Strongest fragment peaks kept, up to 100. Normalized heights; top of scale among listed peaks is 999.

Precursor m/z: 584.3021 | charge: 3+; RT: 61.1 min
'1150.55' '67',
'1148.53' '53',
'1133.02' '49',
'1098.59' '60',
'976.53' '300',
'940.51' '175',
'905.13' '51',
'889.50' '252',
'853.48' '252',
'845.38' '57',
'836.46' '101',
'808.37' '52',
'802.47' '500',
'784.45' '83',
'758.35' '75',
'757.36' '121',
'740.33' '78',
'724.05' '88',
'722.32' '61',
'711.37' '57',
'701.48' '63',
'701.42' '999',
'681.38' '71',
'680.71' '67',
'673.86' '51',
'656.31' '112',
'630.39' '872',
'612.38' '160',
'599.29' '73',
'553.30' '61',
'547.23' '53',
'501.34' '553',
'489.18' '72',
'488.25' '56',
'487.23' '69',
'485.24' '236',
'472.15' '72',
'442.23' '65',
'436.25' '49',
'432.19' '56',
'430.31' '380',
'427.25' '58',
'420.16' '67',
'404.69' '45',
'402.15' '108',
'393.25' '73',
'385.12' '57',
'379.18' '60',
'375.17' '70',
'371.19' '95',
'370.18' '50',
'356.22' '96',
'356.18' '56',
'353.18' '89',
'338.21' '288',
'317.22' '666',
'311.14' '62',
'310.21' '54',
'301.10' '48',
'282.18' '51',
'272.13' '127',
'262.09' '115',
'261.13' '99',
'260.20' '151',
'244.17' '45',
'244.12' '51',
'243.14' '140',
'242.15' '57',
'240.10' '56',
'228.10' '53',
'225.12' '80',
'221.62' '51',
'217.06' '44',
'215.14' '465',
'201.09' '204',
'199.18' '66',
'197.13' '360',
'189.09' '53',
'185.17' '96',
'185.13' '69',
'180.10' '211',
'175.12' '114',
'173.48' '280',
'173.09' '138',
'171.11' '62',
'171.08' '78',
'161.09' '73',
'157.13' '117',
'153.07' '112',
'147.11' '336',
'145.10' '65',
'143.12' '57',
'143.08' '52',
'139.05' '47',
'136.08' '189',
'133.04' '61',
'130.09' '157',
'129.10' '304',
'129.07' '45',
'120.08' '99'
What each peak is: 147.11 is y1 +K; 260.20 is y2 +L; 317.22 is y3 +G; 430.31 is y4 +I; 501.34 is y5 +A; 630.39 is y6 +E; 701.42 is y7 +A; 802.47 is y8 +T; 889.50 is y9 +S; 976.53 is y10 +S; 243.14 is b2 +EL; 356.22 is b3 +L; 129.10 is y1-H2O; 130.09 is y1-NH3; 612.38 is y6-H2O; 784.45 is y8-H2O; 436.25 is y9-H2O²⁺; 225.12 is b2-H2O; 338.21 is b3-H2O; 485.24 is b4-H2O; 553.30 is b5-CH4SO; 599.29 is b5-H2O; 656.31 is b6-H2O; 711.37 is b7-CH4SO; 757.36 is b7-H2O; 758.35 is b7-NH3; 845.38 is b8-NH3; 215.14 is a2; 143.12 is internal IG-CO; 145.10 is internal TA-CO; 157.13 is internal AI-CO; 161.09 is internal TS-CO; 171.08 is internal TS-H2O; 171.11 is internal IG; 173.09 is internal TA; 185.13 is internal AI; 189.09 is internal TS; 201.09 is internal AE; 242.15 is internal AIG; 261.13 is internal LM(ox); 262.09 is internal M(ox)N; 272.13 is internal AEA; 371.19 is internal EAIG; 375.17 is internal LM(ox)N; 420.16 is internal M(ox)NGT; 432.19 is internal LM(ox)NG; 488.25 is internal LLM(ox)N
Peptide: ELLM(ox)NGTSSTAEAIGLK (99%)
Modifications: oxidation on M4; Formula: C73H127N19O28S; Bonds covered: 12 of 16; Species: Homo sapiens; Precursor neutral mass: 1749.884 Da; Residues the ladder does not order: E1-L2, M4-T7

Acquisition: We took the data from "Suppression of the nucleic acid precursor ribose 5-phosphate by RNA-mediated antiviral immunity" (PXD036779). Sample origin: Homo sapiens. Sample details: strain: HEK293 (PKR suppressed); material: cells; time: 48 h after transfection; extract: GFP-Trap pull-down, tryptic digest. Cleaved with trypsin. The instrument was Orbitrap Fusion.